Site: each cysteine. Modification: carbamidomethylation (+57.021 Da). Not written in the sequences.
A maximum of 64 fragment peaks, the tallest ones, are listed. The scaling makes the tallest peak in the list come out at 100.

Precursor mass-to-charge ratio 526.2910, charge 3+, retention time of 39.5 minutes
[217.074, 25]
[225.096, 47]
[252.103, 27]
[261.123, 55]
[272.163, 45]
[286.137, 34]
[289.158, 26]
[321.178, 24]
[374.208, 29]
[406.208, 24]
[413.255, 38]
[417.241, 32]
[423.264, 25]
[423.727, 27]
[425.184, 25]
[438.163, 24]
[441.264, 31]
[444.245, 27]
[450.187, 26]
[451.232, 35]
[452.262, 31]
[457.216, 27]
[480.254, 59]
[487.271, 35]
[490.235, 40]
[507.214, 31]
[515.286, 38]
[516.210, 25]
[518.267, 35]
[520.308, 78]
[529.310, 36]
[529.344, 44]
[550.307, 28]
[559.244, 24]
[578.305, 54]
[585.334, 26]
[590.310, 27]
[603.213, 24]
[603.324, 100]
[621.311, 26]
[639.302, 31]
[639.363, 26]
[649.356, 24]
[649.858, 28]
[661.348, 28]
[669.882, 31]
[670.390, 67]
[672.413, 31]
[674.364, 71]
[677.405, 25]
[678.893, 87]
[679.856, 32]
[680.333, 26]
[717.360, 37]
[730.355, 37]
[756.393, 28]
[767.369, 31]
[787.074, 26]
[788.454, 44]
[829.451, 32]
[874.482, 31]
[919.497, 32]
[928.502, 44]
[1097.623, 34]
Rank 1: LASHAPPVFHPYIK (0.35)
Neutral mass: 1575.851 Da
Peak assignments:
  272.163 b3
  289.158 b6++
  423.264 y3
  452.262 y7++
  480.254 b5
  520.308 y4
  674.364 b7
  1097.623 y9

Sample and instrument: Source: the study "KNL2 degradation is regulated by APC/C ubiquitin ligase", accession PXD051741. In terms of species, the sample is from Arabidopsis thaliana. Experimental condition: extract: IgG bead affinity purification, in-gel tryptic digest. Digested with trypsin. These spectra were measured on maXis.